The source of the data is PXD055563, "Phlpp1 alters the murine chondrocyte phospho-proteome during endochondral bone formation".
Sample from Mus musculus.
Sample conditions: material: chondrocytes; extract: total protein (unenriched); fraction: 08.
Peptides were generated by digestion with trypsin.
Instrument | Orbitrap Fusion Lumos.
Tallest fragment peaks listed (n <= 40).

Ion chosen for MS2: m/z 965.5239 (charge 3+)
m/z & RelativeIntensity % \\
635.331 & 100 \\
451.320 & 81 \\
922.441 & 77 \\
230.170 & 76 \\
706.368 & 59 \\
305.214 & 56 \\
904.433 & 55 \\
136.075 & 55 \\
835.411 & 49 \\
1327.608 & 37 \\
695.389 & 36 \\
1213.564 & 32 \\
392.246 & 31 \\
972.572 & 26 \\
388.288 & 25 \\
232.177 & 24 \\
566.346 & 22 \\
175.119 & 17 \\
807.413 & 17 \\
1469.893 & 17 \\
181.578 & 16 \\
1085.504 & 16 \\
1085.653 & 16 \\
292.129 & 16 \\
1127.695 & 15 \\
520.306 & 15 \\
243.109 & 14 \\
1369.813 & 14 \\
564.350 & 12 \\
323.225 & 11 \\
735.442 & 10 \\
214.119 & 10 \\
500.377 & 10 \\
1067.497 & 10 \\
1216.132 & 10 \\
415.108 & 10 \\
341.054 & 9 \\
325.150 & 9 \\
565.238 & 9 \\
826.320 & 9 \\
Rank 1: (tmtpro)-SQDAESYQNVVELK(tmtpro)EDK(tmtpro) - firm, 99%
Modified residues: a TMTpro tag on the N-terminus, a TMTpro tag on K14 and a TMTpro tag on K17; Formula: C107[13C]21H207N25[15N]6O43; Precursor error: +0.3 ppm; Intensity explained: 73%; Cleavages seen: 14 of 16; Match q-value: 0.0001; Taxon: Mus musculus
Assigned peaks:
- 451.320: y1
- 566.346: y2
- 695.389: y3
- 1127.695: y4
- 564.350: y4++
- 1369.813: y6
- 392.246: b1
- 520.306: b2
- 635.331: b3
- 706.368: b4
- 835.411: b5
- 922.441: b6
- 1085.504: b7
- 1213.564: b8
- 1327.608: b9
- 904.433: b6-H2O
- 1067.497: b7-H2O
- 807.413: a5
- 214.119: NV internal
- 243.109: QN internal
- 292.129: YQ internal
- 136.075: immonium Y
- 305.214: tag ion